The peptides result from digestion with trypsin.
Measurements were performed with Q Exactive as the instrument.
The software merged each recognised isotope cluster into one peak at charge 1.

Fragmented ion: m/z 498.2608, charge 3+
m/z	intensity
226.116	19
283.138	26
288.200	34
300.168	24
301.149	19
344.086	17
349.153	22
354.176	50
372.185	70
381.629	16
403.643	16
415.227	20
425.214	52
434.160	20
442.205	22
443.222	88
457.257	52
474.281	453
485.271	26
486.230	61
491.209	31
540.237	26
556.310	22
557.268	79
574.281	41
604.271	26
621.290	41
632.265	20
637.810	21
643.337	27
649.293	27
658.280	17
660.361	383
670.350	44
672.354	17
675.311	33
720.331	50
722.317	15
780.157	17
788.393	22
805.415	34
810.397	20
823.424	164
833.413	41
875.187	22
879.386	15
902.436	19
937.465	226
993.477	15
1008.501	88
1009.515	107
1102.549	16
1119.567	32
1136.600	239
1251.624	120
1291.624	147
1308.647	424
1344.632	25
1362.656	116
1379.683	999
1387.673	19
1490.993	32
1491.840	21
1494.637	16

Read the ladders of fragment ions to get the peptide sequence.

Precursor: m/z 498.2608; charge: 3+; neutral mass: 1491.761 Da.

Start at 19.018 (water plus a proton) and follow the y series from the C-terminus:
y2 288.200: +269.182 = a gap (could be L/I + R, in either order)
y3 474.281: +186.081 = W
y4 660.361: +186.080 = W
y5 823.424: +163.063 = Y
y6 937.465: +114.041 = N
y7 1008.501: +71.036 = A
y8 1136.600: +128.099 = K
y9 1251.624: +115.024 = D
y10 1308.647: +57.023 = G
y11 1379.683: +71.036 = A
Gap between the last y ion and the whole peptide (MH+): 113.08 = L/I

b fragments, read from the N-terminus, starting with one proton (1.007):
b? 485.271: +484.264 = a gap (residues unknown)
b? 556.310: +71.039 = A
b? 670.350: +114.040 = N
b? 833.413: +163.063 = Y

Combined: LAGDKANYWW[gap 269.182]. These steps give only the mass of each gap. L is written for L/I.

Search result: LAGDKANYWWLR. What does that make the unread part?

269.182 Da is LR, whose residues add up to 269.185.
Peptide mass: 1491.762 Da (calculated).

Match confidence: 99%
Ions assigned: y2 288.20; internal WL 300.17; internal GDK 301.15; internal ANY 349.15; internal AGDK 372.19; y3-NH3 457.26; y3 474.28; b5 485.27; b6 556.31; y4-NH3 643.34; y4 660.36; b7 670.35; a8 805.42; y5 823.42; b8 833.41; y6 937.47; y7 1008.50; y8-NH3 1119.57; y8 1136.60; y9 1251.62; y10-NH3 1291.62; y10 1308.65; y11-NH3 1362.66; y11 1379.68